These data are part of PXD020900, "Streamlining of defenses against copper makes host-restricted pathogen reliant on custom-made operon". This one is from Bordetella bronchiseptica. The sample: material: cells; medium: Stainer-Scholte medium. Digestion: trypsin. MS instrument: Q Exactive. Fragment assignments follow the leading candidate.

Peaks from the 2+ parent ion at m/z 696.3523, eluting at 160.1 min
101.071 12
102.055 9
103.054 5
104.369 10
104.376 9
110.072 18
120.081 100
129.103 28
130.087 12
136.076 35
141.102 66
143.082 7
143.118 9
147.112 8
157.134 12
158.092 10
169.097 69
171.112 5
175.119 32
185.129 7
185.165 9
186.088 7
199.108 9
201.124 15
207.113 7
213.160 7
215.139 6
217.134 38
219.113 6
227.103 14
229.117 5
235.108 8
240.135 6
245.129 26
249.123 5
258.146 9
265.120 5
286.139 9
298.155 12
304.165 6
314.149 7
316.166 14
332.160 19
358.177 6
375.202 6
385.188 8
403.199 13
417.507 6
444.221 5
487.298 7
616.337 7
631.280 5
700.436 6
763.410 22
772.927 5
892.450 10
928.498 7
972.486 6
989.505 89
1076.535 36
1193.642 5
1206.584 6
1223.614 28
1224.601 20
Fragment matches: 175.119 y1; 487.298 y4; 616.337 y5; 763.410 y6; 892.450 y7; 989.505 y8; 1076.535 y9; 1223.614 y10; 169.097 b2; 316.166 b3; 403.199 b4; 158.092 y1-NH3; 972.486 y8-NH3; 1206.584 y10-NH3; 298.155 b3-H2O; 385.188 b4-H2O; 141.102 a2; 375.202 a4; 157.134 internal AI-CO; 185.129 internal AI; 199.108 internal PE-CO; 207.113 internal FS-CO; 217.134 internal PF-CO; 227.103 internal PE; 235.108 internal FS; 245.129 internal PF; 314.149 internal PFS-H2O; 332.160 internal PFS; 101.071 Q immonium; 102.055 E immonium; 120.081 F immonium
Shortlist:
* APFSPEFEQAIR, probability 0.99
Calculated mass: 1390.6881 Da; Matched intensity: 70%; Backbone bonds with an ion: 8 of 11; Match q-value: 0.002; Precursor neutral mass: 1390.690 Da; Specificity: one end was not made by the enzyme; Residues the ladder does not order: A1-P2, Q9-I11